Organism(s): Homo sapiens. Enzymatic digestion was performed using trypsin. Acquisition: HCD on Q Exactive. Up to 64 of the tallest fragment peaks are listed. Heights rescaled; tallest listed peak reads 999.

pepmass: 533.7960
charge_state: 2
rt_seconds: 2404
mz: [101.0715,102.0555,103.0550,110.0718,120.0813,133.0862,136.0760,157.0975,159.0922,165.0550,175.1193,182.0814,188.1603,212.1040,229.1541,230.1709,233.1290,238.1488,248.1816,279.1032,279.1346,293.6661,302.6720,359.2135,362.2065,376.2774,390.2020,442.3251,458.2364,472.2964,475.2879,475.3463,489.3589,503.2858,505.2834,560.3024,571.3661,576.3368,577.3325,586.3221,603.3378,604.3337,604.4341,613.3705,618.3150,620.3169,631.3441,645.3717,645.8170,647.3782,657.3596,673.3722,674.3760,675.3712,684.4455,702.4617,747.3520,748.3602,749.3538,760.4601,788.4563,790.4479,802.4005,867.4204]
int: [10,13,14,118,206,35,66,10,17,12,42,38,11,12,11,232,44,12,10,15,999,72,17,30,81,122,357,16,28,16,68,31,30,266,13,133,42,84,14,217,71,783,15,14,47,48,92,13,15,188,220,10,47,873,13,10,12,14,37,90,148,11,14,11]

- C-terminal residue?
  It is tyrosine (Y).

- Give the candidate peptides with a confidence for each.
  * [TMT6plex]-C[Carbamidomethyl]LTALPY (firm)

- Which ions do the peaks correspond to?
  136.0760 immonium Y, 182.0814 y1, 230.1709 intact tag, 279.1346 y2, 362.2065 a1, 390.2020 b1, 475.2879 a2, 503.2858 b2, 576.3368 a3, 586.3221 b3-H2O, 604.3337 b3, 647.3782 a4, 657.3596 b4-H2O, 675.3712 b4, 760.4601 a5, 788.4563 b5

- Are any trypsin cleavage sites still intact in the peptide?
  Missed cleavages: none.

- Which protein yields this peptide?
  C-type mannose receptor 2 (MRC2, Q9UBG0), residues 942 to 948.

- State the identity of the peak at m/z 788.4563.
  The annotation at m/z 788.4563 is b5, which stands for the first 5 residues (CLTAL), charge 1+.

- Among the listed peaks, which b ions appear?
  b1, b2, b3, b4 and b5.